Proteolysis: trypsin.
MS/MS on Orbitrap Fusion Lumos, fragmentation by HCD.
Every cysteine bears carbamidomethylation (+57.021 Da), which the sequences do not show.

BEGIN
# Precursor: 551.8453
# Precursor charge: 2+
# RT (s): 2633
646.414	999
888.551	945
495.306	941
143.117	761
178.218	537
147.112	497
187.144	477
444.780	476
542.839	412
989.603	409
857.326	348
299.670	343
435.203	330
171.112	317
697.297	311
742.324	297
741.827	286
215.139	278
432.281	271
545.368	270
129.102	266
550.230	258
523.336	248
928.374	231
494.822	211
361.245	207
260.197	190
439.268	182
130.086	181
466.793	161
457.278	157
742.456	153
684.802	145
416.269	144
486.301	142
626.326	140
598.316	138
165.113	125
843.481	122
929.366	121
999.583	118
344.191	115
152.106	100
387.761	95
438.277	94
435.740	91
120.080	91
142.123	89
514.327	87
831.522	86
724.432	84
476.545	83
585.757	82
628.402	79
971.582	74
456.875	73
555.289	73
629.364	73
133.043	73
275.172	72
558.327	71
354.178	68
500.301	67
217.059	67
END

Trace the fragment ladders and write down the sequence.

Precursor (2+) at m/z 551.8453: neutral mass 1101.676 Da.

y ions read from the C-terminal end; the starting point is water plus a proton (19.018):
y1 147.112: +128.094 = K
y2 260.197: +113.085 = L/I
y3 361.245: +101.048 = T
y4 432.281: +71.036 = A
y5 545.368: +113.087 = L/I
y6 646.414: +101.046 = T
y ion 888.551: +242.137 = a gap that fits E + L/I, or K + N (order open)
y ion 989.603: +101.052 = T
Last y ion to MH+: 113.08 = L/I

b ions, from the N-terminus, starting at a proton (1.007):
b2 215.139: +214.132 = a gap that fits L/I + T (order open)
b ion 457.278: +242.139 = a gap that fits E + L/I, or K + N (order open)
b ion 558.327: +101.049 = T
b ion 742.456: +184.129 = a gap that fits A + L/I (order open)
From: last b ion; to: whole peptide (MH+ - H2O); difference: 342.22 = a gap, not read here

These steps get as far as LT[gap 242.139]TLATLK, leaving the gaps open. Leu and Ile weigh the same, so both are written L.

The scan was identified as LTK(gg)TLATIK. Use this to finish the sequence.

242.139 Da is K(gg), whose residues add up to 242.138.
Peptide mass: 1101.676 Da (calculated).

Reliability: 0.99
Peak assignments:
m/z 129.102: y1-H2O
m/z 130.086: y1-NH3
m/z 147.112: y1
m/z 187.144: a2
m/z 215.139: b2
m/z 260.197: y2
m/z 344.191: internal TK(gg)
m/z 361.245: y3
m/z 432.281: y4
m/z 439.268: b3-H2O
m/z 444.780: y7++
m/z 457.278: b3
m/z 486.301: y8-H2O++
m/z 495.306: y8++
m/z 542.839: parent-H2O++
m/z 545.368: y5
m/z 558.327: b4
m/z 628.402: y6-H2O
m/z 646.414: y6
m/z 724.432: b6-H2O
m/z 742.456: b6
m/z 888.551: y7
m/z 971.582: y8-H2O
m/z 989.603: y8